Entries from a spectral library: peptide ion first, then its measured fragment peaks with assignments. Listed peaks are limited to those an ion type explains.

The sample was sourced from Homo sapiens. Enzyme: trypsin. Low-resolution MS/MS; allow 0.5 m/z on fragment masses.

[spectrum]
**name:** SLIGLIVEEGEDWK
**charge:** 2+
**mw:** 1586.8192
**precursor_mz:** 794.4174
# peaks
484.30;51 "b5+"
577.26;47 "y4+"
579.49;58 "b6-H2O+"
597.45;46 "b6+"
634.42;54 "y5+"
763.23;55 "y6+"
825.52;36 "b8+"
892.34;67 "y7+"
991.53;100 "y8+"
1104.66;63 "y9+"
1140.65;29 "b11+"
Confidence: near certain